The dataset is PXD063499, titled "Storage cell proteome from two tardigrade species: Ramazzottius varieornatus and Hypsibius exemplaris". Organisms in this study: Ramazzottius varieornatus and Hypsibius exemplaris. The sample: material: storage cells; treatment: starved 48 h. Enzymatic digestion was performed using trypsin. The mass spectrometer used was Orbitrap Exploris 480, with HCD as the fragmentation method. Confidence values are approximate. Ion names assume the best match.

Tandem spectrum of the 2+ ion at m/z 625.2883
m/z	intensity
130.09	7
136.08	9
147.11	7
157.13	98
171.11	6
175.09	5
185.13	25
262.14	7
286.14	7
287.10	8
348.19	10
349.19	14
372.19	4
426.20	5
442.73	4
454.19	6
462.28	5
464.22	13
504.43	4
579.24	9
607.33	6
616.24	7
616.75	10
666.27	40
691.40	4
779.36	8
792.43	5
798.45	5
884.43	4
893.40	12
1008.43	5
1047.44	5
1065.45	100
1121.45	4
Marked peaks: y1-NH3 (130.09); y1 (147.11); a2 (157.13); internal IG (171.11); b2 (185.13); y2 (262.14); internal IGD (286.14); internal GDN (287.10); b5-NH3 (454.19); y3 (464.22); y4 (579.24); y5 (666.27); y6 (779.36); y7 (893.40); y8 (1008.43); y9-H2O (1047.44); y9 (1065.45)
Call: AIGDNISDW[Oxidation]DK
Chance of being right: 90%
Modifications: oxidation on W9 | Mass error: -0.2 ppm | Explained intensity: 77% | Bonds covered: 9 of 10 | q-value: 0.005 | Protein: Triosephosphate isomerase (RvY_15542-1, A0A1D1VWH4) | Protein positions: 150-160 | Organism: Ramazzottius varieornatus